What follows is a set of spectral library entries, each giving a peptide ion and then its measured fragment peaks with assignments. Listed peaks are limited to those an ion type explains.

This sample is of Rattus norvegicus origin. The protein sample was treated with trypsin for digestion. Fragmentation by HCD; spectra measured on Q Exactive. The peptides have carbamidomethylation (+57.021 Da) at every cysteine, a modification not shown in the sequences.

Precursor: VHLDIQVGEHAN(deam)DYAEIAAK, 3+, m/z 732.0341
147.113 277 [y1]
159.077 87 [internal GE-28]
187.072 104 [internal GE]
200.140 87 [y2-18]
201.124 239 [y2-17]
209.140 208 [a2]
218.150 227 [y2]
223.156 75 [internal HL-28]
228.134 74 [internal QV]
229.118 120 [internal LD]
237.135 999 [b2]
251.150 94 [internal HL]
289.187 197 [y3]
350.219 215 [b3]
357.176 70 [internal DIQ]
402.270 146 [y4]
465.245 81 [b4]
470.260 57 [internal LDIQ]
699.008 90 [y19^3]
706.379 76 [b6]
865.429 76 [y16^2]
880.435 90 [y8]
922.943 65 [y17^2]
974.510 71 [b9-17]
979.471 190 [y18^2]
995.474 167 [y9]
1048.504 63 [y10-18]
1066.509 165 [y10]
1203.558 83 [y11]
1389.610 107 [y13]
Posterior probability: 0.98

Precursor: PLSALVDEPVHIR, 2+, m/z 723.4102
159.077 36 [internal SA]
175.119 119 [y1]
183.112 18 [internal LS-18]
183.149 969 [a2]
185.129 20 [internal AL]
201.123 54 [internal LS]
211.144 517 [b2]
254.150 78 [internal LSA-18]
272.161 184 [internal LSA]
280.166 150 [b3-18]
288.203 85 [y2]
298.176 465 [b3]
341.219 98 [a4]
351.202 374 [b4-18]
369.213 593 [b4]
371.230 42 [internal SALV]
385.244 22 [internal LSAL]
408.236 33 [y3-17]
425.262 111 [y3]
454.302 229 [a5]
464.286 75 [b5-18]
482.297 343 [b5]
482.762 25 [y8^2]
524.325 23 [y4]
553.371 42 [a6]
563.353 21 [b6-18]
581.365 80 [b6]
604.355 33 [y5-17]
618.344 61 [y11^2]
621.382 567 [y5]
696.388 51 [b7]
714.396 42 [p-18^2]
732.415 51 [y6-18]
750.425 597 [y6]
847.442 18 [y7-18]
848.429 36 [y7-17]
865.452 936 [y7]
947.496 33 [y8-17]
964.520 991 [y8]
1060.580 22 [y9-17]
1077.604 569 [y9]
1148.639 293 [y10]
1158.607 29 [b11]
1217.656 30 [y11-18]
1235.673 999 [y11]
1348.754 129 [y12]
Posterior probability: 0.99